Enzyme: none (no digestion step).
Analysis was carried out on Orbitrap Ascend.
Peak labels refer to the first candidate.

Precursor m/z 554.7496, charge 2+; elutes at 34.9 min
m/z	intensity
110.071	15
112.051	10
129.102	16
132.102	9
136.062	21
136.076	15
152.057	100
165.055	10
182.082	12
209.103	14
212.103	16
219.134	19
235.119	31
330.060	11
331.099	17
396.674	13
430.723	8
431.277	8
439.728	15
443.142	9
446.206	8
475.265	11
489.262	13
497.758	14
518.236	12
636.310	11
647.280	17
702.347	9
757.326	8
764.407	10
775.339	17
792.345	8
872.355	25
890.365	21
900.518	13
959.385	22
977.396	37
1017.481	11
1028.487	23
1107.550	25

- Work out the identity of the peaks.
  132.102 -> y1 +L; 219.134 -> y2 +S; 235.119 -> b2 +HP; 518.236 -> b5 +GPE; 647.280 -> b6 +E; 775.339 -> b7 +Q; 890.365 -> b8 +D; 977.396 -> b9 +S; 757.326 -> b7-H2O; 872.355 -> b8-H2O; 959.385 -> b9-H2O; 110.071 -> imm. H

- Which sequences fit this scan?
    HPGPEEQDSL - 0.99

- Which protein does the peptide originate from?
  Histone-lysine N-methyltransferase 2B (KMT2B, Q9UMN6), residues 1061 to 1070.

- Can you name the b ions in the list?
  b2, b5, b6, b7, b8 and b9.

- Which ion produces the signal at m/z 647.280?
  The peak at m/z 647.280 is b6: the first 6 residues (HPGPEE), charge 1+.